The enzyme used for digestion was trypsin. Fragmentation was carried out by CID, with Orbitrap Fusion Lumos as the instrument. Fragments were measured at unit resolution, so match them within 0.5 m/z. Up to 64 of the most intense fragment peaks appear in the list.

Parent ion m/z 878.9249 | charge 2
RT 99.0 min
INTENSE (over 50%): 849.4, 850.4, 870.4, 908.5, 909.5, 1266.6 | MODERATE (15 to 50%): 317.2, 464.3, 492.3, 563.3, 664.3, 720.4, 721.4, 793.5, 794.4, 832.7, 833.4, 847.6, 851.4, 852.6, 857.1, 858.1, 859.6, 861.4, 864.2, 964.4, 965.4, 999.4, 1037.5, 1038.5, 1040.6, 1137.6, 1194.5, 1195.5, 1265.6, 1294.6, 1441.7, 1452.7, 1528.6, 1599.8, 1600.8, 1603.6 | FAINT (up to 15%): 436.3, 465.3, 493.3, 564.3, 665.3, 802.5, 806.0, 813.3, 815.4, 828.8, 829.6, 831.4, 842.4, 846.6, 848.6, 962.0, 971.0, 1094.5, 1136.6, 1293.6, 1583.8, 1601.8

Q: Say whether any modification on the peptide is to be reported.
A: Yes, list a TMT 6/10/11-plex tag on the N-terminus.

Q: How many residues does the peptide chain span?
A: Number of residues: 12.

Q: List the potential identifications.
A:
- [TMT6plex]-SFVTEDEVEWMR (very high, 99%)

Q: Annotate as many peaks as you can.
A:
317.2 b1
436.3 a2
464.3 b2
492.3 y3
563.3 b3
564.3 b3 13C
664.3 b4
720.4 y5
793.5 b5
794.4 b5 13C
831.4 y6-18
849.4 y6
870.4 precursor-18(2+)
908.5 b6
964.4 y7
1037.5 b7
1136.6 b8
1194.5 y9
1265.6 b9
1293.6 y10

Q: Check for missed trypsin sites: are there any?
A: No.

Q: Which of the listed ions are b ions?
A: b1, b2, b3, b4, b5, b6, b7, b8 and b9.

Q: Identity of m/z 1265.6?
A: That's b9 at m/z 1265.6, in other words the first 9 residues (SFVTEDEVE), charge 1+.

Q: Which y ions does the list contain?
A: y3, y5, y6, y7, y9 and y10.